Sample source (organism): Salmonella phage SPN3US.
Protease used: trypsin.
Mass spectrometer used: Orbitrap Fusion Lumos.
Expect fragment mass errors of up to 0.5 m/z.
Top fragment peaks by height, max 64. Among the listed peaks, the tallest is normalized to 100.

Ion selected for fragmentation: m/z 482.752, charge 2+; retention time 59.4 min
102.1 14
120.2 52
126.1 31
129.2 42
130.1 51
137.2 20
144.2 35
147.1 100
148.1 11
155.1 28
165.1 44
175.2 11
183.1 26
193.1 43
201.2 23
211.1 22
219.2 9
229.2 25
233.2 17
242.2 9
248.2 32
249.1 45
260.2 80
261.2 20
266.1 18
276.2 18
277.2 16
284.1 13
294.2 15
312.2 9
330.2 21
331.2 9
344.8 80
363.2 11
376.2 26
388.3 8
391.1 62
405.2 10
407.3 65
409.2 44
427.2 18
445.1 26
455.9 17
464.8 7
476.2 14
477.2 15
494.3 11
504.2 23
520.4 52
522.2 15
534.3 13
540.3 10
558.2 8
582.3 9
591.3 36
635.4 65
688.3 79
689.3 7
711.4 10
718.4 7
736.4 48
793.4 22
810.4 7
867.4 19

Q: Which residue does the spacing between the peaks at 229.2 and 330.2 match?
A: A difference of 101.0 is observed; it matches threonine (T), residue mass 101.0.

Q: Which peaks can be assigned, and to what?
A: 120.2 (imm(F)) | 129.2 (y1-H2O) | 144.2 (a1) | 147.1 (y1) | 201.2 (a2) | 211.1 (b2-H2O) | 229.2 (b2) | 242.2 (y2-H2O) | 260.2 (y2) | 330.2 (b3) | 388.3 (y7-H2O^2+) | 407.3 (y3) | 427.2 (b4-H2O) | 445.1 (b4) | 520.4 (y4) | 540.3 (b5-H2O) | 558.2 (b5) | 635.4 (y5) | 718.4 (y6-H2O) | 736.4 (y6) | 793.4 (y7)

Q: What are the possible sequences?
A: [+42.0106]-EGTDLFLK (0.85)

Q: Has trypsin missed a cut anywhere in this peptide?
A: Count: 0.

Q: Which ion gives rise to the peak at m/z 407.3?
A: m/z 407.3 is assigned as y3, that is, the last 3 residues (FLK), charge 1+.

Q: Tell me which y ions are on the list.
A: y1, y2, y3, y4, y5, y6 and y7.